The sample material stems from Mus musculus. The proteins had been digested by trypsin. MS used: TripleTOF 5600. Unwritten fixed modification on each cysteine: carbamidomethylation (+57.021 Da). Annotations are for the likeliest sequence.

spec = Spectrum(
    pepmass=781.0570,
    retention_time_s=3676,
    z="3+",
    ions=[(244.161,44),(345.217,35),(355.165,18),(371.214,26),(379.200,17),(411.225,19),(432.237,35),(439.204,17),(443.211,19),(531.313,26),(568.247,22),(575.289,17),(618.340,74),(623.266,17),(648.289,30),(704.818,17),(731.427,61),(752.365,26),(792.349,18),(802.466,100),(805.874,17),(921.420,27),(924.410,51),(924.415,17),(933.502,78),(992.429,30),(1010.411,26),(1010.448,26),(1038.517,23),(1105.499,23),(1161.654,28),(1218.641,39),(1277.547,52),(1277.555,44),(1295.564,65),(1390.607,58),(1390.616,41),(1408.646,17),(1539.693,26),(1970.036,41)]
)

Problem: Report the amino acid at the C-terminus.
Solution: Lysine, K.

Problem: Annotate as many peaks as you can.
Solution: y_3 345.217; y_4 432.237; y_5 531.313; y_6 618.340; y_7 731.427; y_8 802.466; y_9 933.502; y_12 1218.641; y_19 1970.036; b_10 1010.448; b_13 1295.564; b_13++ 648.289; b_14 1408.646; b_14++ 704.818; b_15 1539.693; b_16++ 805.874; b_8-H2O 792.349; b_10-H2O 992.429; b_11-H2O 1105.499; b_13-H2O 1277.555; b_14-H2O 1390.616; int PGFHE 568.247

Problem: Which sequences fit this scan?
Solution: EGANPGFHEAIGDIMALSVSTPK
Certainty: confident